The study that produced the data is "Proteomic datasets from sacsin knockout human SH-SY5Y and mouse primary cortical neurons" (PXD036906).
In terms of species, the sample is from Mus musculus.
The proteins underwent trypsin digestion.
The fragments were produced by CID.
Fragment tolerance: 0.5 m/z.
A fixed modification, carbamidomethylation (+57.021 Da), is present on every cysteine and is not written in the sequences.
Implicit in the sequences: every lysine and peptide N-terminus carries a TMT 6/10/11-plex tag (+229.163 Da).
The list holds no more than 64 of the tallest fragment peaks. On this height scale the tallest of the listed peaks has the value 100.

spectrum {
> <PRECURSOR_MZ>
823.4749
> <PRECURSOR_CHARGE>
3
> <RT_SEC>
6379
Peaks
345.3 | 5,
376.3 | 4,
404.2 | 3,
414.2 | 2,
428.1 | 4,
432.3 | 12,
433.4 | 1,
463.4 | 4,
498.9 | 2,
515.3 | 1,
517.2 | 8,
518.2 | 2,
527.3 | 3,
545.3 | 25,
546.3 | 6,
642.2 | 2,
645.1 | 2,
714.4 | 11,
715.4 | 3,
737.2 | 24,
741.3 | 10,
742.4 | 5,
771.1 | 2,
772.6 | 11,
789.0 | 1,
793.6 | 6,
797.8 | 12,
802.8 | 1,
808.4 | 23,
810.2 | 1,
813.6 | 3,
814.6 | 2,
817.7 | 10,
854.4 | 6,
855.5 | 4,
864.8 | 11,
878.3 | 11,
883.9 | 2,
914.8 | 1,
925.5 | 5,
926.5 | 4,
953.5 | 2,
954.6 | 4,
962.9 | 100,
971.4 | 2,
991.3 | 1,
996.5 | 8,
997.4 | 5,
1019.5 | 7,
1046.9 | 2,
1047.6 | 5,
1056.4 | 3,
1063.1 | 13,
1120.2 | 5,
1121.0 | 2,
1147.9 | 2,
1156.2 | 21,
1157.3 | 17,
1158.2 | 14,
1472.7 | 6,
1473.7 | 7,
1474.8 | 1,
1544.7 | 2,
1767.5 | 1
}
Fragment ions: y(1) 376.3, y(4) 714.4, y(10) 1472.7, y(10)²⁺ 737.2, y(11)²⁺ 772.6, y(12)²⁺ 808.4, y(13)²⁺ 864.8, y(15)²⁺ 962.9, y(17)²⁺ 1063.1, b(1) 345.3, b(2) 432.3, b(3) 545.3, b(5) 741.3, b(6) 854.4, b(7) 925.5, b(8) 996.5, b(14)²⁺ 878.3, y(6)-NH3 954.6, b(2)-H2O 414.2, b(3)-H2O 527.3, a(2) 404.2, a(3) 517.2, precursor-H2O³⁺ 817.7, b(2)+i 433.4, b(3)+i 546.3, y(4)+i 715.4, b(5)+i 742.4, b(8)+i 997.4
Leading candidate: DSLPVIAAPSMWTRPQIK (near certain, 99%)
Mods: only the fixed ones | Chemical formula: C107[13C]8H188N26[15N]2O29S | Explained intensity: 69% | Cleavages seen: 9 of 17 | Source protein: Golgi resident protein GCP60 (Acbd3, Q8BMP6) | Position in protein: 361-378 | Organism: Mus musculus | Stretches of unproven order: P4-V5, P9-R14, P15-I17